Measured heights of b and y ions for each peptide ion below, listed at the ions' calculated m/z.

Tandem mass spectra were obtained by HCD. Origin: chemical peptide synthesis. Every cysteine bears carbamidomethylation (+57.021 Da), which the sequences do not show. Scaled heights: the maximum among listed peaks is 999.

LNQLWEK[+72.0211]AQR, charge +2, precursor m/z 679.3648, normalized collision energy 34
175.119 : 245 [y1]
228.134 : 212 [b2]
303.178 : 77 [y2]
356.193 : 323 [b3]
374.215 : 122 [y3]
445.230 : 19 [y6^2]
469.277 : 35 [b4]
574.331 : 227 [y4]
703.373 : 378 [y5]
889.453 : 999 [y6]
1002.537 : 489 [y7]
1055.552 : 42 [b8]
1130.595 : 158 [y8]
1244.638 : 43 [y9]

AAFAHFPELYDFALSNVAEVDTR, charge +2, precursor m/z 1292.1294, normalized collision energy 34
175.119 : 321 [y1]
276.167 : 999 [y2]
290.150 : 246 [b3]
361.187 : 108 [b4]
490.262 : 103 [y4]
498.246 : 866 [b5]
645.314 : 844 [b6]
690.342 : 166 [y6]
990.485 : 105 [y9]
1103.569 : 75 [y10]
1174.606 : 124 [y11]
1262.584 : 78 [b11]
1321.675 : 343 [y12]
1436.702 : 204 [y13]
1938.944 : 644 [y17]

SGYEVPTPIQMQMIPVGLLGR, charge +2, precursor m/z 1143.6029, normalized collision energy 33
175.119 : 259 [y1]
232.140 : 109 [y2]
308.124 : 375 [b3]
345.224 : 56 [y3]
437.167 : 477 [b4]
515.330 : 180 [y5]
536.235 : 67 [b5]
711.451 : 999 [y7]
824.535 : 195 [y8]
955.576 : 148 [y9]
1083.634 : 269 [y10]
1214.675 : 279 [y11]
1342.733 : 244 [y12]
1552.870 : 478 [y14]
1750.971 : 992 [y16]

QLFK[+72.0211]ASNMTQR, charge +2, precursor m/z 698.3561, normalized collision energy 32
175.119 : 397 [y1]
242.150 : 320 [b2]
303.178 : 139 [y2]
389.218 : 122 [b3]
404.193 : 17 [y7^2]
404.225 : 174 [y3]
431.227 : 15 [b7^2]
504.251 : 106 [y8^2]
535.266 : 91 [y4]
547.271 : 4 [b9^2]
577.785 : 20 [y9^2]
634.327 : 31 [y10^2]
649.309 : 66 [y5]
736.341 : 553 [y6]
807.378 : 999 [y7]
861.446 : 23 [b7]
992.487 : 18 [b8]
1007.494 : 587 [y8]
1093.535 : 5 [b9]
1154.562 : 514 [y9]
1267.646 : 24 [y10]

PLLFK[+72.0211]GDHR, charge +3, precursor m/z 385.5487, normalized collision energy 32
156.593 : 115 [y2^2]
175.119 : 999 [y1]
211.144 : 499 [b2]
242.617 : 33 [y4^2]
312.178 : 882 [y2]
324.228 : 301 [b3]
342.675 : 40 [y5^2]
416.209 : 214 [y6^2]
422.234 : 18 [b7^2]
427.205 : 178 [y3]
471.297 : 98 [b4]
472.751 : 275 [y7^2]
484.226 : 475 [y4]
490.764 : 31 [b8^2]
529.293 : 277 [y8^2]
671.413 : 20 [b5]
684.342 : 469 [y5]
831.411 : 239 [y6]